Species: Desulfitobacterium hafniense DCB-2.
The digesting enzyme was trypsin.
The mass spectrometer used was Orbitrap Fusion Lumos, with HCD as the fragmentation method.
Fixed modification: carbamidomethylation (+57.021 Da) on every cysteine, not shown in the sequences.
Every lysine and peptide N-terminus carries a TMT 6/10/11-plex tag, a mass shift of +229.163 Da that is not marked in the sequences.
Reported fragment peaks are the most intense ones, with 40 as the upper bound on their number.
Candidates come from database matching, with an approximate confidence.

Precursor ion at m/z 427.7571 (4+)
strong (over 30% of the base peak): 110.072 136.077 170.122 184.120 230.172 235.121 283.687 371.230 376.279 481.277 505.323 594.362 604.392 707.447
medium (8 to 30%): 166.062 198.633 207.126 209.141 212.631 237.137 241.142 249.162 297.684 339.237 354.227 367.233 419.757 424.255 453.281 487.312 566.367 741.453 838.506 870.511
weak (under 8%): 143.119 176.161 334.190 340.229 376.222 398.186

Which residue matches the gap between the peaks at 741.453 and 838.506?
They sit 97.053 apart, and that matches proline (P) (residue mass 97.053).

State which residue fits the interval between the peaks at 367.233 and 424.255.
The spacing of 57.022 matches glycine (G), whose residue mass is 57.021.

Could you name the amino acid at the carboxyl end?
K, lysine.

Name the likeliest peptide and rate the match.
HGGILYPHVEK (very strong)

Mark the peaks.
y3 (604.392), y2 (505.323), b3 (481.277), b4 (594.362), int. PH (235.121), b1++ (184.120), imm Y (136.077), y4++ (371.230), whole tag (230.172), imm H (110.072), y1 (376.279), b5 (707.447), y5++ (419.757), b2++ (212.631), a4 (566.367), b3++ (241.142), y4 (741.453), b2 (424.255), b1 (367.233), int. PH-CO (207.126), int. HV-CO (209.141), y5 (838.506), int. HV (237.137), b4++ (297.684), b5++ (354.227), a3 (453.281), y2-H2O (487.312), b6 (870.511), a1 (339.237), int. PHV (334.190), int. YPH (398.186)

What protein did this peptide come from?
HAD-superfamily hydrolase, subfamily IA, variant 1 (Dhaf_1082, B8FZR8), residues 103 to 113.

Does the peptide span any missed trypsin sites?
No site was missed.